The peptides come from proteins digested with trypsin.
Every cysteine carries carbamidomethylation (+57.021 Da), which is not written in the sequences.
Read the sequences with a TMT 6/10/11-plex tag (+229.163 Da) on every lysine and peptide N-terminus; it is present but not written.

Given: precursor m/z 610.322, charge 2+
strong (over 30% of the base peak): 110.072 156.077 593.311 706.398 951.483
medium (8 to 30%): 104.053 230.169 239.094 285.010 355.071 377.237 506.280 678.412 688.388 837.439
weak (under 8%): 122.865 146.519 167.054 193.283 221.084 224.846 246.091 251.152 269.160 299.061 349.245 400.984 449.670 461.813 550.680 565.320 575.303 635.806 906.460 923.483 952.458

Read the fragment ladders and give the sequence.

Precursor (2+) at m/z 610.322: neutral mass 1218.629 Da.

Start at 1.007 (a proton) and follow the b series from the N-terminus:
b1 377.237: +376.230 = F with the terminal +229.16
b2 506.280: +129.043 = E
b3 593.311: +87.031 = S
b4 706.398: +113.087 = L/I
b5 837.439: +131.041 = M
b6 951.483: +114.044 = N
Step from the last b ion to MH+ less water: 250.14 = perhaps H + L/I (order unknown)

Reading, N- to C-terminus: FESLMN(250.14 Da) (unresolved stretches are given as masses). I and L are not distinguished.

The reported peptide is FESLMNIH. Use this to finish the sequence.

IH accounts for the 250.14 gap (calc. 250.143).
Peptide mass: 1218.627 Da (calculated).

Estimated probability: 99%
Peak labels: 104.053 -> M immonium; 110.072 -> H immonium; 156.077 -> y1; 230.169 -> cleaved tag; 246.091 -> internal-MN; 251.152 -> y2-H2O; 269.160 -> y2; 349.245 -> a1; 377.237 -> b1; 506.280 -> b2; 565.320 -> a3; 575.303 -> b3-H2O; 593.311 -> b3; 688.388 -> b4-H2O; 706.398 -> b4; 837.439 -> b5; 923.483 -> a6; 951.483 -> b6